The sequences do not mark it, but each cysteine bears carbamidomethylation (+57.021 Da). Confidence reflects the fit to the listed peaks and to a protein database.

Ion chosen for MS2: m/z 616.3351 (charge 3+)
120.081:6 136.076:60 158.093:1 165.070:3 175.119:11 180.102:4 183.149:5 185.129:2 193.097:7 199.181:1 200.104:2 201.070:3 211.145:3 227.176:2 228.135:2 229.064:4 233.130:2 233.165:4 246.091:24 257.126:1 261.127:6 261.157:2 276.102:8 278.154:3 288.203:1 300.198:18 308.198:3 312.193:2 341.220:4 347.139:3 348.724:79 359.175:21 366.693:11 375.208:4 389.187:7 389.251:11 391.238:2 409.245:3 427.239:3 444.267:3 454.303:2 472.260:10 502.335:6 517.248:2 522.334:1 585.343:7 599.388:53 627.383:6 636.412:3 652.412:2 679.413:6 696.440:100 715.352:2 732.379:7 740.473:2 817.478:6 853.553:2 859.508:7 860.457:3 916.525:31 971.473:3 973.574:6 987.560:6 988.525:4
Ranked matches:
  MNLILM[+15.9949]QAGYPPITIR (99%)
Mods: oxidation on M6; Precursor mass error: -0.6 ppm; Intensity explained: 85%; Protein match: Protein adenylyltransferase FICD (FICD, Q9BVA6)
Peak labels: y1 +R at 175.119, y2 +I at 288.203, y3 +T at 389.251, y4 +I at 502.335, y5 +P at 599.388, y5++ at 300.198, y6 +P at 696.440, y6++ at 348.724, y7 +Y at 859.508, y8 +G at 916.525, y9 +A at 987.560, b2 +MN at 246.091, b3 +L at 359.175, b4 +I at 472.260, b5 +L at 585.343, b6 +M[+15.9949] at 732.379, y1-NH3 at 158.093, y6-NH3 at 679.413, b2-NH3 at 229.064, b6-NH3 at 715.352, b9-NH3 at 971.473, a4 at 444.267, PI-CO internal at 183.149, LI-CO internal at 199.181, QA internal at 200.104, PI internal at 211.145, LI internal at 227.176, NL internal at 228.135, LM[+15.9949]-CO internal at 233.130, QAG internal at 257.126, LM[+15.9949] internal at 261.127, M[+15.9949]Q internal at 276.102, PPI internal at 308.198, PIT internal at 312.193, NLI internal at 341.220, M[+15.9949]QA internal at 347.139, LM[+15.9949]Q internal at 389.187, PPIT internal at 409.245, NLIL internal at 454.303, immonium Y at 136.076

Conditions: The origin of the sample is Homo sapiens. Experimental condition: method: LC-MS/MS Q Exactive. Precursors were fragmented using HCD.